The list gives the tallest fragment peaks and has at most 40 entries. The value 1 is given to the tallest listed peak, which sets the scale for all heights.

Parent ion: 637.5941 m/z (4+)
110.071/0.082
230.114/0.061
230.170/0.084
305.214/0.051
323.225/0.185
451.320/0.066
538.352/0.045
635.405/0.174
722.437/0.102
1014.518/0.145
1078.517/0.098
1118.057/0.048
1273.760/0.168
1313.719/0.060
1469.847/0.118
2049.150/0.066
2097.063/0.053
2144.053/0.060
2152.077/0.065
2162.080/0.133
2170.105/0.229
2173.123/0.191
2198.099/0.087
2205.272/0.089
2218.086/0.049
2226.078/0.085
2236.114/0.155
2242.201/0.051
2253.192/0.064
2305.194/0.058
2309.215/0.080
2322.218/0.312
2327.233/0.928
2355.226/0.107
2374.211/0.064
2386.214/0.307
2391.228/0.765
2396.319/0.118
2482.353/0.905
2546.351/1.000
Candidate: [+304.2071]-RPM[+15.9949]EEDGEEK[+304.2071]SPSK[+304.2071] [good, 90%]
Mods: a TMTpro tag on the N-terminus, oxidation on M3, a TMTpro tag on K10 and a TMTpro tag on K14; Calculated mass: 2546.3468 Da; Precursor error: +0.2 ppm; Bonds covered: 5 of 13; Protein: Interleukin enhancer-binding factor 3 (Ilf3, Q9JIL3); Protein positions: 372-385; Measured neutral mass: 2546.347 Da
Explained peaks:
110.071/0.082 none
230.114/0.061 none
230.170/0.084 none
305.214/0.051 cleaved tag
323.225/0.185 none
451.320/0.066 y1
538.352/0.045 y2
635.405/0.174 y3
722.437/0.102 y4
1014.518/0.145 b6-CH4SO
1078.517/0.098 b6
1118.057/0.048 none
1273.760/0.168 none
1313.719/0.060 none
1469.847/0.118 y8
2049.150/0.066 none
2097.063/0.053 none
2144.053/0.060 none
2152.077/0.065 none
2162.080/0.133 none
2170.105/0.229 none
2173.123/0.191 none
2198.099/0.087 none
2205.272/0.089 none
2218.086/0.049 none
2226.078/0.085 none
2236.114/0.155 none
2242.201/0.051 none
2253.192/0.064 none
2305.194/0.058 none
2309.215/0.080 none
2322.218/0.312 none
2327.233/0.928 none
2355.226/0.107 none
2374.211/0.064 none
2386.214/0.307 none
2391.228/0.765 none
2396.319/0.118 none
2482.353/0.905 none
2546.351/1.000 none

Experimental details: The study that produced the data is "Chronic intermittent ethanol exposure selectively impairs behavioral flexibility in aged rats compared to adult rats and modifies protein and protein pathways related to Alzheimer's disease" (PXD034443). The origin of the sample is Rattus norvegicus. Sample details: material: hippocampus; time: young adult (8 weeks old at start); tmt mix: ethanol gavage and water gavage rats; fraction: 19. The protein sample was treated with trypsin for digestion. What were the spectra measured on? Q Exactive HF.